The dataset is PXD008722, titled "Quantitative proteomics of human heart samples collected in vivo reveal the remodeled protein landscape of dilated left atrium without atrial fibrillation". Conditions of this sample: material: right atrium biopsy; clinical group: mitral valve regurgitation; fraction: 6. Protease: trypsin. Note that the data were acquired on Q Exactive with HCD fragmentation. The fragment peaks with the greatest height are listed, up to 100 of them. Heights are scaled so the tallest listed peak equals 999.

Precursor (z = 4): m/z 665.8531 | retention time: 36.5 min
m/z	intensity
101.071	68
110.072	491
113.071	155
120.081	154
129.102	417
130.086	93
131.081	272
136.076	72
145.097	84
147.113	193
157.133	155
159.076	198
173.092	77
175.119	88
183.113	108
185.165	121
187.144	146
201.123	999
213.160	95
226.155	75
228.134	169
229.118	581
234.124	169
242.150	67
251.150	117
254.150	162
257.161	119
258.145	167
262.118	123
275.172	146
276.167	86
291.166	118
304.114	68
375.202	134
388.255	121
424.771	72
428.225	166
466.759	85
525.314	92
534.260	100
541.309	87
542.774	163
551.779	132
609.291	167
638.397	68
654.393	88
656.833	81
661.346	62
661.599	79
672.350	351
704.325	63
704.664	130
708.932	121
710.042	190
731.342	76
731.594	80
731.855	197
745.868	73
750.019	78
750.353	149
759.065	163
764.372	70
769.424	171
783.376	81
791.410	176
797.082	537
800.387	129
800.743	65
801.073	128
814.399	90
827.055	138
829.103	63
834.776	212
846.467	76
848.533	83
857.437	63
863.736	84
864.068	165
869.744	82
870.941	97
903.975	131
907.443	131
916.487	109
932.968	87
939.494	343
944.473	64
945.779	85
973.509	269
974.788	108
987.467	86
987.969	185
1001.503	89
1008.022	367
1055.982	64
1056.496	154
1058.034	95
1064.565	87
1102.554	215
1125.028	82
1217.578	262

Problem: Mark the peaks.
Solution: 147.113 = y1+ | 275.172 = y2+ | 388.255 = y3+ | 525.314 = y4+ | 638.397 = y5+ | 848.533 = y7+ | 424.771 = y7++ | 708.932 = y11++ | 846.467 = y13++ | 903.975 = y14++ | 939.494 = y15++ | 1008.022 = y16++ | 672.350 = y16+++ | 1064.565 = y17++ | 710.042 = y17+++ | 759.065 = y18+++ | 797.082 = y19+++ | 834.776 = y20+++ | 159.076 = b2+ | 129.102 = y1-H2O+ | 130.086 = y1-NH3+ | 257.161 = y2-H2O+ | 258.145 = y2-NH3+ | 254.150 = b3-H2O+ | 131.081 = a2+ | 661.346 = parent-H2O++++ | 661.599 = parent-NH3++++ | 375.202 = internal INF | 101.071 = Q immonium | 110.072 = H immonium | 120.081 = F immonium

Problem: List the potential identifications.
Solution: GTINFLHADC[+57.0215]DKFRHPLLHIQK, probability 99%